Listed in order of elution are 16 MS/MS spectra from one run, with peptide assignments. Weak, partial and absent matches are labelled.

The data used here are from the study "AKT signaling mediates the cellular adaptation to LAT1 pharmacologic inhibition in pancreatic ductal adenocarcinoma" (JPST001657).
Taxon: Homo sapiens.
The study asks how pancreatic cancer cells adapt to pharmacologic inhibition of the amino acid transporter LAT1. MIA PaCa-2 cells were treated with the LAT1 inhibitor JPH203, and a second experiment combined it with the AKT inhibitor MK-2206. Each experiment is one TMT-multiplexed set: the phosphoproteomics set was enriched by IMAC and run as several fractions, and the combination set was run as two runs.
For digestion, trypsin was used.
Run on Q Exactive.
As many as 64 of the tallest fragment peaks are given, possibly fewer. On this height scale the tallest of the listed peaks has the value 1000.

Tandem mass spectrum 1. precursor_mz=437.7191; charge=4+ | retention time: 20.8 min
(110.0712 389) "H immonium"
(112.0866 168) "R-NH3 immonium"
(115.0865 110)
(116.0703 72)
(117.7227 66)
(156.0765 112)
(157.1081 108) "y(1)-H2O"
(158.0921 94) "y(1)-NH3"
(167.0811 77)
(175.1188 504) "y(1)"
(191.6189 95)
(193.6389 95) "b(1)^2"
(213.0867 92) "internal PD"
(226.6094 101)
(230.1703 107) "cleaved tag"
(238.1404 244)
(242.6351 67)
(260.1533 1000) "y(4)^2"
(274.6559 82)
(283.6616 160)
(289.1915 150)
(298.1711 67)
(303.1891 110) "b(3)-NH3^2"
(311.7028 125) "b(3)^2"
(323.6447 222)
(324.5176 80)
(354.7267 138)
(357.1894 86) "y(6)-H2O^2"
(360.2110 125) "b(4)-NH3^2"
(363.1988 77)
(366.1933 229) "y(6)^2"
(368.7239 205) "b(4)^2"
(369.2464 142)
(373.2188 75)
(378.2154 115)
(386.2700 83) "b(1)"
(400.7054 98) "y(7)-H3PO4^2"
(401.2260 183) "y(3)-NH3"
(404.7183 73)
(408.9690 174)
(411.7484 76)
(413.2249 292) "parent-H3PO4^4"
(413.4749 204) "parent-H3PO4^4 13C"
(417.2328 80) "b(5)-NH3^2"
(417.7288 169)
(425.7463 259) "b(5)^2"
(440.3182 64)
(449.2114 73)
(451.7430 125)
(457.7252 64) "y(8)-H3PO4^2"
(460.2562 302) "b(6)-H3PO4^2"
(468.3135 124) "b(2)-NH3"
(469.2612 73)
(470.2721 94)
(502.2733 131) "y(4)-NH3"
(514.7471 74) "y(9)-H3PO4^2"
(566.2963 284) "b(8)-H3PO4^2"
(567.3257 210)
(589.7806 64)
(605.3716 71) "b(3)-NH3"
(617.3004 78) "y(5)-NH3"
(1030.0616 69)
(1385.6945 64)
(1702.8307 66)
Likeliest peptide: (tmt)-RVHNNS(ph)PDTSRR
Match confidence: secure, 99%
Other candidates: none in contention

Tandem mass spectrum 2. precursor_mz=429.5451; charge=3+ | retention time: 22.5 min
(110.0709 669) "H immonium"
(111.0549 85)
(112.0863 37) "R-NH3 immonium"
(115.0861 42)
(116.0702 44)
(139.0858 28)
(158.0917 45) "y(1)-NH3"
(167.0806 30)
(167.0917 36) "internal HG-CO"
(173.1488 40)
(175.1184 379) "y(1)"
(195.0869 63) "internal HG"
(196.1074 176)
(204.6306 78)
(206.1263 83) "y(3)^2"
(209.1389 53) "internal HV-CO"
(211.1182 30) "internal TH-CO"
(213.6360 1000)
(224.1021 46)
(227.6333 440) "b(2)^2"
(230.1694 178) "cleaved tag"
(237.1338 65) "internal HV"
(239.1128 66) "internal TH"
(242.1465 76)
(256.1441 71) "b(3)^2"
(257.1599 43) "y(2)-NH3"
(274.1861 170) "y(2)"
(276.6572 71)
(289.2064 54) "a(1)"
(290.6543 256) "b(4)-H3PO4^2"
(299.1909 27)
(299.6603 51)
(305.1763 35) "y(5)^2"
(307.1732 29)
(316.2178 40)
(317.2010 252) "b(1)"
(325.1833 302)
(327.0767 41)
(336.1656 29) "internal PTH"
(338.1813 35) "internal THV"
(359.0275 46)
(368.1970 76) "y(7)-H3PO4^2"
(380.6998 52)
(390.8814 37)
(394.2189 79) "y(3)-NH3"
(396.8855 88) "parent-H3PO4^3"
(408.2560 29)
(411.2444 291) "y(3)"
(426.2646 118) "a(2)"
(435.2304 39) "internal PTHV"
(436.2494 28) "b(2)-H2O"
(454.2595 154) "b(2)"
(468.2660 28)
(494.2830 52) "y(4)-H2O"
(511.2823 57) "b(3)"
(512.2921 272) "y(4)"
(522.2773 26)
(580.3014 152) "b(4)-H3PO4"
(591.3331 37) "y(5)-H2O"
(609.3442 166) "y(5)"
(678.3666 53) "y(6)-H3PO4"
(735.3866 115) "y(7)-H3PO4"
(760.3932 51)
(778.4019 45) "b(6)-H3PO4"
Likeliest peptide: (tmt)-SHGS(ph)PTHVR
Match confidence: secure, 99%
Other candidates: none in contention

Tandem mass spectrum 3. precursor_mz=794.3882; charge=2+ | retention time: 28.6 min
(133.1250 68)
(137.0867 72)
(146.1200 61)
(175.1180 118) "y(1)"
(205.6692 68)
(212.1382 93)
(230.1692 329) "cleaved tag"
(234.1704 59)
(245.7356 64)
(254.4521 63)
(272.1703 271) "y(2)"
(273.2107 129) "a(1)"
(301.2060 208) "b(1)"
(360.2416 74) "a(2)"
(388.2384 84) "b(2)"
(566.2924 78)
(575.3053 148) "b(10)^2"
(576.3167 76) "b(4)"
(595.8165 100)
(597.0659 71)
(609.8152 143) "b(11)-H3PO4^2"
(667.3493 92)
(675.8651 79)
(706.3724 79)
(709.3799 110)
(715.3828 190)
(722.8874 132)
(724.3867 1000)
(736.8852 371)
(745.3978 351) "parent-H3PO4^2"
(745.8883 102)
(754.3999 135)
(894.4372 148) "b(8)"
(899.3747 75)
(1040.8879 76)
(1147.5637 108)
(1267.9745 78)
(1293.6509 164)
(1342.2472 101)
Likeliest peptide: (tmt)-ASTSSSGSVRS(ph)PR
Match confidence: secure, 98%
Other candidates: none in contention

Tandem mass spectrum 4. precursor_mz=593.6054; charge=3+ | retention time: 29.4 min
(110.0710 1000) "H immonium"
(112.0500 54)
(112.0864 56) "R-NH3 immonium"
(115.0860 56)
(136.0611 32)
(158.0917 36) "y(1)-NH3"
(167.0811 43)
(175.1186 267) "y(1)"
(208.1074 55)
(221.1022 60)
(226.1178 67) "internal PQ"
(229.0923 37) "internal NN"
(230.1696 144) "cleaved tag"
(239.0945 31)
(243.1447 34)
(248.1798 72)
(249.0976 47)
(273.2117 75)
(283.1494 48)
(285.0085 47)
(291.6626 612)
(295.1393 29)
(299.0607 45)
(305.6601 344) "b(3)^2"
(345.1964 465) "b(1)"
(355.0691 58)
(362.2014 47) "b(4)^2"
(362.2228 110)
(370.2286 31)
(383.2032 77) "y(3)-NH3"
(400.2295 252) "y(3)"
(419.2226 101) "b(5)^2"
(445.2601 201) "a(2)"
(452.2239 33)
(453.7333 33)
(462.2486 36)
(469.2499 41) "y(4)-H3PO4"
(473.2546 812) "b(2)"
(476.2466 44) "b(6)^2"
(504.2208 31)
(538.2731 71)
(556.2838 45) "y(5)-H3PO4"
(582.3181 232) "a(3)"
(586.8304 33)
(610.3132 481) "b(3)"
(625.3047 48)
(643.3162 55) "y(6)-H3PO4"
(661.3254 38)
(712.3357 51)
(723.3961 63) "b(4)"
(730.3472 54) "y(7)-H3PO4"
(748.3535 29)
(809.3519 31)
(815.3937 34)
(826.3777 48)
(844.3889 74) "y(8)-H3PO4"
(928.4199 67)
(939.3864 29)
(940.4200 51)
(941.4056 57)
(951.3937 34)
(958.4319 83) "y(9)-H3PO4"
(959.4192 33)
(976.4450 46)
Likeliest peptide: (tmt)-DQHLNNSSSS(ph)PQR
Match confidence: probable, 90%
Other candidates: none in contention

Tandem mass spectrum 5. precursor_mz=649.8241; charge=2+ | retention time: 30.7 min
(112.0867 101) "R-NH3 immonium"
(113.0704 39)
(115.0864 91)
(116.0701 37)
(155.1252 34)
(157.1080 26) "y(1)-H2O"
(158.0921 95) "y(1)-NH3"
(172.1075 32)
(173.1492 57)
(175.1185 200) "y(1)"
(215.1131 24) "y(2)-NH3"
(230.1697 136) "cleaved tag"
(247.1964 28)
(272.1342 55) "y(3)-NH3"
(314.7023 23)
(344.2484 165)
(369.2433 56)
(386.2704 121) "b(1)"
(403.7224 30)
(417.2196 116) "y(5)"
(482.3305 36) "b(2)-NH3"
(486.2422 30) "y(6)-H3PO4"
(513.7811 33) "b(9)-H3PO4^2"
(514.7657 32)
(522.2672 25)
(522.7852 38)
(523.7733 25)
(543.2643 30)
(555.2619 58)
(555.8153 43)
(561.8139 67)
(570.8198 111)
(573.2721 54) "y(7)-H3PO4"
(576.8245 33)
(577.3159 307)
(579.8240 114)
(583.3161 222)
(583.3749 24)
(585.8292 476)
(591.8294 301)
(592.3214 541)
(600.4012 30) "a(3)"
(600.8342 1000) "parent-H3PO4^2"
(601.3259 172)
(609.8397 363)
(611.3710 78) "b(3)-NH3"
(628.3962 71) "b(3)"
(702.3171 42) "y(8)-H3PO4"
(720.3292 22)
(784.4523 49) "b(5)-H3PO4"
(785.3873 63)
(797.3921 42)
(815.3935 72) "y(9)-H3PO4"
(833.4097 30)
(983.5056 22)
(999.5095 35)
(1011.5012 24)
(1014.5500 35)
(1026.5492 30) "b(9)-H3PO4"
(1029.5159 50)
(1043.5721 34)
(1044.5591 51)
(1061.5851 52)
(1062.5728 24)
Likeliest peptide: (tmt)-RLESS(ph)GAGGR
Match confidence: probable, 90%
Other candidates: (tmt)-RLES(ph)SGAGGR [outside chance, 5%]

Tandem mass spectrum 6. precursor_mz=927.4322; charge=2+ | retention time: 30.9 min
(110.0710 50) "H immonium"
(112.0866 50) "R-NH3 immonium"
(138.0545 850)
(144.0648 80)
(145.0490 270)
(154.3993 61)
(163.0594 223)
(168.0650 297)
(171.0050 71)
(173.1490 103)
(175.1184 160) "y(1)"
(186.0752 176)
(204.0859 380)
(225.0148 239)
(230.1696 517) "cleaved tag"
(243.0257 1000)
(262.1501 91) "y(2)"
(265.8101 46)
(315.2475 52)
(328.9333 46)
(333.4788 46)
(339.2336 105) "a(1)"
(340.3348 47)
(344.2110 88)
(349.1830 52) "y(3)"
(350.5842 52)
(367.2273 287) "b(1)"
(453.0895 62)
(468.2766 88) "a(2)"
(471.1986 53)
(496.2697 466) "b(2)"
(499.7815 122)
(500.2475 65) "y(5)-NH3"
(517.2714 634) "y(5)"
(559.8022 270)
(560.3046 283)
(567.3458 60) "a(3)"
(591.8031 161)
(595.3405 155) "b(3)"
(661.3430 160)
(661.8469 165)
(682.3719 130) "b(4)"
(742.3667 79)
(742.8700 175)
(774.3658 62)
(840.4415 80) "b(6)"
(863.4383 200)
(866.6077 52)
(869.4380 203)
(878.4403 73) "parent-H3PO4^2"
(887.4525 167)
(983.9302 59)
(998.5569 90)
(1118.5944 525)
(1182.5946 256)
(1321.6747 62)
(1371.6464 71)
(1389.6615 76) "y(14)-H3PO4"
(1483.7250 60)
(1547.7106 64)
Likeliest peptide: (tmt)-HEVSASTQST(ph)PASSR
Match confidence: favoured, 65%
Other candidates: (tmt)-HEVSAST(ph)QSTPASSR [outside chance, 20%]; (tmt)-HEVSASTQS(ph)TPASSR [outside chance, 10%]

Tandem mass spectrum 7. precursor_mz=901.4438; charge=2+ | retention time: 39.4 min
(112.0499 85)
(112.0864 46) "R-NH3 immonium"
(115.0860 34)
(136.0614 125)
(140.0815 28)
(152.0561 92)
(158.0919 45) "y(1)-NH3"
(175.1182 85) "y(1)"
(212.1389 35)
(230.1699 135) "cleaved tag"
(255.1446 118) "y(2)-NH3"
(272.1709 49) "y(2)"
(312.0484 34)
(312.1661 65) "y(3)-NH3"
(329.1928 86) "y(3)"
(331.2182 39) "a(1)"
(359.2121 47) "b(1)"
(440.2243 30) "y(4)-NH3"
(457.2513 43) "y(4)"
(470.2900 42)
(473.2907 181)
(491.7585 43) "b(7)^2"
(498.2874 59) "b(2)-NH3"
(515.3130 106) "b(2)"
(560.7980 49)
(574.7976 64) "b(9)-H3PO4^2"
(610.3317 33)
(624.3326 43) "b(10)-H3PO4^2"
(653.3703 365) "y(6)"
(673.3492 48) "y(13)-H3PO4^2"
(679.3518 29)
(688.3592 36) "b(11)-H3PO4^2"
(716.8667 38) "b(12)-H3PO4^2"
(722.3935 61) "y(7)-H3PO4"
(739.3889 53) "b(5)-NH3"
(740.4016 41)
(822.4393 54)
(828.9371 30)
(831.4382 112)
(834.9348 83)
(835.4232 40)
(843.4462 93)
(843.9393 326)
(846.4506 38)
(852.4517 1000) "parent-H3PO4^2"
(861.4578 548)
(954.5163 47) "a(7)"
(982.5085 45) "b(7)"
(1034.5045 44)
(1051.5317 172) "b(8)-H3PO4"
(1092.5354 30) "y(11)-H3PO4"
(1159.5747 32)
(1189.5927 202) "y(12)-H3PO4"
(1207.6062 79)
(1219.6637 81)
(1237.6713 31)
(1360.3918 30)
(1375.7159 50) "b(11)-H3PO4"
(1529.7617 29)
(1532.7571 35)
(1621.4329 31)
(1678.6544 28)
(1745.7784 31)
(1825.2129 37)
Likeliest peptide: (tmt)-ERPSGPES(ph)PVQGPR
Match confidence: secure, 99%
Other candidates: none in contention

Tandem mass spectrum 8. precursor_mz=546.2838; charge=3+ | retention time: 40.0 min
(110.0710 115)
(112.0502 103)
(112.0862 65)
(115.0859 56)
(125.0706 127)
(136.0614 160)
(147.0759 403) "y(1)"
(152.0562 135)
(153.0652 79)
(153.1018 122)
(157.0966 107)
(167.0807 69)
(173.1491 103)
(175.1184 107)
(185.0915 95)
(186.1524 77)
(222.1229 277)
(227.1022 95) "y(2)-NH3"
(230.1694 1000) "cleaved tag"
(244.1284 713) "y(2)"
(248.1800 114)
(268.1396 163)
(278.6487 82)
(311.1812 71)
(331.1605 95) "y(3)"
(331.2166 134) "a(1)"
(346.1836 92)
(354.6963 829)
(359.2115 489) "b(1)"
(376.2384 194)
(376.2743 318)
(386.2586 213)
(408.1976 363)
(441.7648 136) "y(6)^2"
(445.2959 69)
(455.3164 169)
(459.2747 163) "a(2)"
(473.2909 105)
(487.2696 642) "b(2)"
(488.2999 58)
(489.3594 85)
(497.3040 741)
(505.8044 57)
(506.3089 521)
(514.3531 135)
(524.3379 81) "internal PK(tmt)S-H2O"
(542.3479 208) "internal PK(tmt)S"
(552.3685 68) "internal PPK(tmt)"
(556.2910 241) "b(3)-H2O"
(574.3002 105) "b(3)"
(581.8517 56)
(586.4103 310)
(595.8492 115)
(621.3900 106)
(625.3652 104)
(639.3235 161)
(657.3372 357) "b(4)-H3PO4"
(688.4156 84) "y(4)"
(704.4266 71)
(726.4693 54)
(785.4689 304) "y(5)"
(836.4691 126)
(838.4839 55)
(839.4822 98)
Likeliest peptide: (tmt)-EQST(ph)PPK(tmt)SPQ
Match confidence: probable, 90%
Other candidates: (tmt)-EQS(ph)TPPK(tmt)SPQ [outside chance, 5%]

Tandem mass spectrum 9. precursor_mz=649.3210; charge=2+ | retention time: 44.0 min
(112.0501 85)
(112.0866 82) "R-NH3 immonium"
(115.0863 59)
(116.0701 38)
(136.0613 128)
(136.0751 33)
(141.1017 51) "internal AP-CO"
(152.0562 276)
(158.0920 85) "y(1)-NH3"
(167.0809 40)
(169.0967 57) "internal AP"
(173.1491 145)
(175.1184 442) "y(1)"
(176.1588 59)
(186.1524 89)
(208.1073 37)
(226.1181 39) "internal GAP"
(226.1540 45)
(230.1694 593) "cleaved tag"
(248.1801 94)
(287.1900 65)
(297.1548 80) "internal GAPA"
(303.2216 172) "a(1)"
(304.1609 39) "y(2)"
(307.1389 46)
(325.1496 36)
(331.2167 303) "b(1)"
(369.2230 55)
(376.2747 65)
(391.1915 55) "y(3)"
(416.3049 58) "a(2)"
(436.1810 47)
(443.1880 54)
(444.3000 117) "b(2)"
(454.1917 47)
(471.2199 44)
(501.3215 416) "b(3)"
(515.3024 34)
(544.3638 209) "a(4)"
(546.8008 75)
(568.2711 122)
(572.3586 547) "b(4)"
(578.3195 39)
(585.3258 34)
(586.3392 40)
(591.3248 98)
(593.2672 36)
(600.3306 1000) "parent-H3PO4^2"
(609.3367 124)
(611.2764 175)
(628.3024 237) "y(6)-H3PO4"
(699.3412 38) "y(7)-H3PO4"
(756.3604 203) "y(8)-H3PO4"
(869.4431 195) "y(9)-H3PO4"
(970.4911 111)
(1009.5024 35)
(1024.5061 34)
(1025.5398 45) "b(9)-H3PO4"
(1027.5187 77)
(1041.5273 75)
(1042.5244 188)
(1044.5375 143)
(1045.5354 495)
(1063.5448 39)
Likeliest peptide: (tmt)-TLGAPAS(ph)SER
Match confidence: probable, 95%
Other candidates: (tmt)-TLGAPASS(ph)ER [outside chance, 5%]

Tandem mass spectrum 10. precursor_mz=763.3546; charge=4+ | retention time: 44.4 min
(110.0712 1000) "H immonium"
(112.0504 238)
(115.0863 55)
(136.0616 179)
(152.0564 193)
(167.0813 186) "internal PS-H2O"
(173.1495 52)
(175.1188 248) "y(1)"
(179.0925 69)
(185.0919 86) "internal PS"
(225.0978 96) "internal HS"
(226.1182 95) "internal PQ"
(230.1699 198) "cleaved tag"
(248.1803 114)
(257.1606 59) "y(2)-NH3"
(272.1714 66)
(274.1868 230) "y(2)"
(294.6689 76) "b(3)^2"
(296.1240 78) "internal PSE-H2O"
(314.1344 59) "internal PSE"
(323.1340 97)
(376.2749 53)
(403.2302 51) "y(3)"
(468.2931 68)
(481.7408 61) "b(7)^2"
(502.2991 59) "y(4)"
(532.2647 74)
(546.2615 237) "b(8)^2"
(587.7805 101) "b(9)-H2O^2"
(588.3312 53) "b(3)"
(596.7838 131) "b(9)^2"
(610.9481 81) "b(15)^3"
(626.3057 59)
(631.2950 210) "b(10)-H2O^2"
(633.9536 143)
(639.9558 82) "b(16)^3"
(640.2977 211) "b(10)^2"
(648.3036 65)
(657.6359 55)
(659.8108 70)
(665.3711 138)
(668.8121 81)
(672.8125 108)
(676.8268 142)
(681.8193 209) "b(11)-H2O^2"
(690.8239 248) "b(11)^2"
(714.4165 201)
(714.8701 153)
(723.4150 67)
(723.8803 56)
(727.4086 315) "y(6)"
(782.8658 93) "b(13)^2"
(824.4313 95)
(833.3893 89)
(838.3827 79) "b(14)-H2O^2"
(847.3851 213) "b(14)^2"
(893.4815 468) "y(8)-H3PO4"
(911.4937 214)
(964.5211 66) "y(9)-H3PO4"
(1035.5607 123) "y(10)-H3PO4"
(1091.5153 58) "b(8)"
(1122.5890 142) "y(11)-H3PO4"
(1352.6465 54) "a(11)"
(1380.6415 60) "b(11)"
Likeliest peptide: (tmt)-SRDESASETSTPSEHSAAPS(ph)PQVEVR
Match confidence: secure, 99%
Other candidates: none in contention

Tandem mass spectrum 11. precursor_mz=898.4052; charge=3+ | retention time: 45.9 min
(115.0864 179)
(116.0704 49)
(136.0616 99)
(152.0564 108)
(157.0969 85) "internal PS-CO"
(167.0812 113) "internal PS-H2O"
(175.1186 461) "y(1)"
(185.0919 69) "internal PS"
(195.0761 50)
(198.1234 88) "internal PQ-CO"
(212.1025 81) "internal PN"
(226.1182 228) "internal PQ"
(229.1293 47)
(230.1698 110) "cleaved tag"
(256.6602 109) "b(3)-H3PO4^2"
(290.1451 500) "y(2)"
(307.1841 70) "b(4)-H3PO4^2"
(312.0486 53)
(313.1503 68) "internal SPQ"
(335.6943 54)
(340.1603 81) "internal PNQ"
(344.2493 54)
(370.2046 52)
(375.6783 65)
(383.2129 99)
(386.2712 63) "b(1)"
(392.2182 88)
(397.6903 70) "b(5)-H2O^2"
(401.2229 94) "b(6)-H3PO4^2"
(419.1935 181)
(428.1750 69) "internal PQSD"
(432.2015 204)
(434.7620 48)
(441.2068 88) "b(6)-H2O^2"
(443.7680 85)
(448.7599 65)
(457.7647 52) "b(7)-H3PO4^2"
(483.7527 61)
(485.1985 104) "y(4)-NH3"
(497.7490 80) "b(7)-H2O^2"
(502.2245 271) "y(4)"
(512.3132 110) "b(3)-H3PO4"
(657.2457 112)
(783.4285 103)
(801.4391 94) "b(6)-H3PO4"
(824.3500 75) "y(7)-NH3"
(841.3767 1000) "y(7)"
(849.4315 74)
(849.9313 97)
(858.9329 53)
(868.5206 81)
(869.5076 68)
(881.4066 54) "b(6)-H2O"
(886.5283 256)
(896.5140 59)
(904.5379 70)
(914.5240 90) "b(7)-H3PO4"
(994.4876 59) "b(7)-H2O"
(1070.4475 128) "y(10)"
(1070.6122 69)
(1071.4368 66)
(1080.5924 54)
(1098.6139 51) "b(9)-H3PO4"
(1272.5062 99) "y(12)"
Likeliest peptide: (tmt)-RGS(ph)TTSIPSPQSDGGDPNQPDDR
Match confidence: probable, 90%
Other candidates: (tmt)-RGST(ph)TSIPSPQSDGGDPNQPDDR [outside chance, 5%]

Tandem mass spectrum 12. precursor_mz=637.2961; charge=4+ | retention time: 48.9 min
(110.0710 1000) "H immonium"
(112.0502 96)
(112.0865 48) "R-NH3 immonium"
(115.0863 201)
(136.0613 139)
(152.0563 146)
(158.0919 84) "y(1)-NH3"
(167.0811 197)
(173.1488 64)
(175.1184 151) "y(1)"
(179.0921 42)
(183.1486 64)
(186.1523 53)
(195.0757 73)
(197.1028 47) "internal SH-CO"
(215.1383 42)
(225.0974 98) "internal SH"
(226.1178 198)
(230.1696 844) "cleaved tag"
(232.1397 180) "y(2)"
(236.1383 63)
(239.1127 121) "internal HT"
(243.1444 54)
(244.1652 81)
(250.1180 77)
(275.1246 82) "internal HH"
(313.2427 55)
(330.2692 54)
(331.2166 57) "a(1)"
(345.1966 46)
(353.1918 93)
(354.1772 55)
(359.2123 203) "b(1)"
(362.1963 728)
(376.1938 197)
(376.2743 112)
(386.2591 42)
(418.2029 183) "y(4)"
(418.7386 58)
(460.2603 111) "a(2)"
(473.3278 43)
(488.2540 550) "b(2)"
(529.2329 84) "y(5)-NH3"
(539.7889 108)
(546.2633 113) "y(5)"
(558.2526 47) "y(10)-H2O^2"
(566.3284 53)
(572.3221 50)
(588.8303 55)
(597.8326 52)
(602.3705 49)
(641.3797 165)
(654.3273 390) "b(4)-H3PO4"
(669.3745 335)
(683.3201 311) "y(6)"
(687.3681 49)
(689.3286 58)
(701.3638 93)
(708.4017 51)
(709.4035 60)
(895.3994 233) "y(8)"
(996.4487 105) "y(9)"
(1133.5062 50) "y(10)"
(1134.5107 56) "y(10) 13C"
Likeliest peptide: (tmt)-EEPS(ph)PLNLSHHTPDHQGEGR
Match confidence: probable, 95%
Other candidates: none in contention

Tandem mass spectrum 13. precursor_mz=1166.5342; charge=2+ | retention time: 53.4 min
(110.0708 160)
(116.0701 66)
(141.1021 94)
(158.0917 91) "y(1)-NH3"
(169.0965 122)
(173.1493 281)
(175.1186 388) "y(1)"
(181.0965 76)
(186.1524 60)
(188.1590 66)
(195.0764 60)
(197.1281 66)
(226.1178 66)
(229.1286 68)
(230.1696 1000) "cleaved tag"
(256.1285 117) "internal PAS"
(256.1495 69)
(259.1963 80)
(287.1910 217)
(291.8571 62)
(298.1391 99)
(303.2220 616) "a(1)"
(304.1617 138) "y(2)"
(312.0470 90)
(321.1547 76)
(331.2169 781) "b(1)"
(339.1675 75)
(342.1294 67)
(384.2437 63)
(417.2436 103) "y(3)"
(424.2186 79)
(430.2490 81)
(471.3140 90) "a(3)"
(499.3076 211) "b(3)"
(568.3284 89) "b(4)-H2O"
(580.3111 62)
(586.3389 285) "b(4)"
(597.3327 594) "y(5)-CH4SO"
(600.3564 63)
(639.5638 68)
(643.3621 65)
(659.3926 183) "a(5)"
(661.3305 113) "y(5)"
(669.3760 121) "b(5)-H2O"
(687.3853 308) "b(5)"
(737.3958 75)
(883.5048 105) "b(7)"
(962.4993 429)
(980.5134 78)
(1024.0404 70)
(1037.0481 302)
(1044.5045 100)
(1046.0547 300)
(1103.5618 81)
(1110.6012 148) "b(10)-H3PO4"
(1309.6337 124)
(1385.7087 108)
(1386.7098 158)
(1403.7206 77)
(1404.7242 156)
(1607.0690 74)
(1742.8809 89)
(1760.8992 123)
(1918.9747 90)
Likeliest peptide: (tmt)-TPASTPVSGT(ph)PQAS(ph)PM(ox)IER
Match confidence: uncertain, 55%
Other candidates: (tmt)-TPASTPVS(ph)GTPQAS(ph)PM(ox)IER [outside chance, 25%]; (tmt)-TPASTPVS(ph)GT(ph)PQASPM(ox)IER [outside chance, 15%]

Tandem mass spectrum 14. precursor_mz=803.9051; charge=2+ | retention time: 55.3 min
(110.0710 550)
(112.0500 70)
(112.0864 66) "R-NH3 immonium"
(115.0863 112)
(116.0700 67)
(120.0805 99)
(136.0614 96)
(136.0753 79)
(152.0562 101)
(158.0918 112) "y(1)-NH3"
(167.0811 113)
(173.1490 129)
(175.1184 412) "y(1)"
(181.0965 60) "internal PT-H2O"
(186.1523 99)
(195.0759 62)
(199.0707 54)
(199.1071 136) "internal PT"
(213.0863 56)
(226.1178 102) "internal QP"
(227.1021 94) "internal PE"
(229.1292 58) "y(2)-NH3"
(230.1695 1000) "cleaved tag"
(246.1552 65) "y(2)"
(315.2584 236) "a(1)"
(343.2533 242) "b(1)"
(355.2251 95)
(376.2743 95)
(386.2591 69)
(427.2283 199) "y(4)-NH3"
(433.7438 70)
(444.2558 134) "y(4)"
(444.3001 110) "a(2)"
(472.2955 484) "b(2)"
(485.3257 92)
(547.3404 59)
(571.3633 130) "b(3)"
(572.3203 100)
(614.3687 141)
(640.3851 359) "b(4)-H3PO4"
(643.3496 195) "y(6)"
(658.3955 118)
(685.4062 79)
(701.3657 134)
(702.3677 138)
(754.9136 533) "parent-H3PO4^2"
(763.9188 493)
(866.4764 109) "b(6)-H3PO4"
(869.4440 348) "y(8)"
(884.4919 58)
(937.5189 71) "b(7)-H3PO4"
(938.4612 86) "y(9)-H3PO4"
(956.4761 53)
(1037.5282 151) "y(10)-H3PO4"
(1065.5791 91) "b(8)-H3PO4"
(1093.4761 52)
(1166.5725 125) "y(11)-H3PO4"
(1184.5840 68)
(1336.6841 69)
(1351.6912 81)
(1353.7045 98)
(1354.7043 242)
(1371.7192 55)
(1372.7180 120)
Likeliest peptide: (tmt)-LEVS(ph)PEAQPTAR
Match confidence: secure, 99%
Other candidates: none in contention

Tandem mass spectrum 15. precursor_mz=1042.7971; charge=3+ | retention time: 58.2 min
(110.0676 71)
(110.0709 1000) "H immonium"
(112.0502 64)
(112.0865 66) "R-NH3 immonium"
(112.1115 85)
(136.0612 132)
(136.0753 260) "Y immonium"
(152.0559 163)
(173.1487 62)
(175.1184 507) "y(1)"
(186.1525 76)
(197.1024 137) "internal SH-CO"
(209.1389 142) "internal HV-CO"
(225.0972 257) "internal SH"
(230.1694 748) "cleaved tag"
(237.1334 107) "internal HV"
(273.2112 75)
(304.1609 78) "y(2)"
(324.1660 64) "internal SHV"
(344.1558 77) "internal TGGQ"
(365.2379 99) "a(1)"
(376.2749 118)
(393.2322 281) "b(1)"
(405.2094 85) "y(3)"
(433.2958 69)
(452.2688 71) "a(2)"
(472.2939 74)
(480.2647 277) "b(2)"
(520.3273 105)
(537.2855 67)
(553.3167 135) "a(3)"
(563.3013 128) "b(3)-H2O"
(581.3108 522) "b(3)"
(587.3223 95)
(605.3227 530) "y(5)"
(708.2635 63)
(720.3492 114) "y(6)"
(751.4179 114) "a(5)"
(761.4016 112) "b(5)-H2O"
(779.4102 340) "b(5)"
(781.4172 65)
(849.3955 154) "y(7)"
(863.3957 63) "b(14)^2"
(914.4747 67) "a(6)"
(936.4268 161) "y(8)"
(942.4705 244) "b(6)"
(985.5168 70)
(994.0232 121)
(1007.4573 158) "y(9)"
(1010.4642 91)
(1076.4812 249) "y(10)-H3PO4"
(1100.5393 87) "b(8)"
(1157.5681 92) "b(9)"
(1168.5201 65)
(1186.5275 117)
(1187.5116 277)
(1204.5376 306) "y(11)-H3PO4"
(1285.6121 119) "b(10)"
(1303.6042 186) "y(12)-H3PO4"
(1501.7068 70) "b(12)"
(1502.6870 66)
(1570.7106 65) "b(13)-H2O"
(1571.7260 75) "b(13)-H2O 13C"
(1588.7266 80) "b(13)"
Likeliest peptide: (tmt)-YSTPTYTGGQSESHVQS(ph)ASEDTVTER
Match confidence: secure, 99%
Other candidates: none in contention

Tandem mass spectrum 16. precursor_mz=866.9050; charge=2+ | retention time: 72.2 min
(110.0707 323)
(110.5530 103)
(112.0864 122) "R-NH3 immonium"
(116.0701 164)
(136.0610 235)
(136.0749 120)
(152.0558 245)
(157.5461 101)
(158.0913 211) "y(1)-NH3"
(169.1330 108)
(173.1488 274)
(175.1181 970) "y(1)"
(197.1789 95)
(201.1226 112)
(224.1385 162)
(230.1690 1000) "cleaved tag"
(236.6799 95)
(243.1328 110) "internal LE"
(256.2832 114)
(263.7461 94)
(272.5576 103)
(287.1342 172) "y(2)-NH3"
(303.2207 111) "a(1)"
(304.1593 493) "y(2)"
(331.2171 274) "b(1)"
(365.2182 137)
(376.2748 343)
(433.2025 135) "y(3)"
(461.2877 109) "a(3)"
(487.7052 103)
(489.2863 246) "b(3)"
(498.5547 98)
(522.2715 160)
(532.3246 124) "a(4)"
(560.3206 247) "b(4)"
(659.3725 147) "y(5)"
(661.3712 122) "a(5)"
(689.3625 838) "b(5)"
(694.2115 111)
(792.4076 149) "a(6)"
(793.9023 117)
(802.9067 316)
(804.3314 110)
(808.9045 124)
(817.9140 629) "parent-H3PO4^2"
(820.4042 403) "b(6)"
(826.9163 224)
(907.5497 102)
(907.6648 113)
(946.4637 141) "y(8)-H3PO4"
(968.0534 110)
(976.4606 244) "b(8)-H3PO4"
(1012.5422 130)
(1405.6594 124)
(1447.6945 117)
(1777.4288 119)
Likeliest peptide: (tmt)-TGTAEMSS(ph)ILEER
Match confidence: probable, 90%
Other candidates: (tmt)-TGTAEMS(ph)SILEER [outside chance, 10%]